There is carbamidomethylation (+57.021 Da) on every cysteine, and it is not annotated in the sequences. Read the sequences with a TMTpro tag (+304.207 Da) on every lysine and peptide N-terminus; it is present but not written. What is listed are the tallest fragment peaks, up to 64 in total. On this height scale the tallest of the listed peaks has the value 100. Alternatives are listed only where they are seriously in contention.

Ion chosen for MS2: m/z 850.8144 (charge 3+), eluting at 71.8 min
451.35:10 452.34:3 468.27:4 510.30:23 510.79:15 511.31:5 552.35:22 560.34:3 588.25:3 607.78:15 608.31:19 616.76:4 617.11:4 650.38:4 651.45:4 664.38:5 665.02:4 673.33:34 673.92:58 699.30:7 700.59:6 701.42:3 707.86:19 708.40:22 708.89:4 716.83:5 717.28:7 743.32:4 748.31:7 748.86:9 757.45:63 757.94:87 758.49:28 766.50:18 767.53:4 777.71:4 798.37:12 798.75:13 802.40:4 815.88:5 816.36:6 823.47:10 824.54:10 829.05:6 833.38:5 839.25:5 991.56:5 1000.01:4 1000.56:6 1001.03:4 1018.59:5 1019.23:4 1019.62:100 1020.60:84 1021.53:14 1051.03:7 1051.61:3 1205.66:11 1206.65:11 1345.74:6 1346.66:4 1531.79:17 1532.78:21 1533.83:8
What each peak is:
451.35 y1
552.35 y2
823.47 y5
1019.62 y7
510.30 y7 2+
1205.66 y9
616.76 b10 2+
1345.74 b11
673.33 b11 2+
716.83 b12 2+
1531.79 b13
1000.01 b18 2+
607.78 b10-H2O 2+
664.38 b11-H2O 2+
707.86 b12-H2O 2+
757.45 b13-H2O 2+
766.50 y4 or b13 2+
452.34 y1 isotope
1346.66 b11 isotope
Best match: QAPVTDTGTGISVPVGDVTK 99%
Modifications: only the fixed ones; Elemental formula: C99[13C]14H190N24[15N]4O37; Calculated monoisotopic mass: 2549.4198 Da; Mass error: +0.6 ppm; Matched intensity: 40%; Cleavages seen: 7 of 19; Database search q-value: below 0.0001; Protein match: ATP synthase subunit beta (atpD, A0A291QFM2)

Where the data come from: The material is from Streptomyces formicae. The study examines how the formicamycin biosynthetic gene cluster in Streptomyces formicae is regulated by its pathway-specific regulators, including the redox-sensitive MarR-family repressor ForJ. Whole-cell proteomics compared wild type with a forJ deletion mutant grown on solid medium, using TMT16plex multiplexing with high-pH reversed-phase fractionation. Sample conditions: material: whole-cell biomass; medium: SFM agar; time: 5 days growth. Proteins were subjected to digestion with trypsin. The measurements used Orbitrap Eclipse as the mass spectrometer and CID for fragmentation. Fragments were measured at unit resolution, so match them within 0.5 m/z.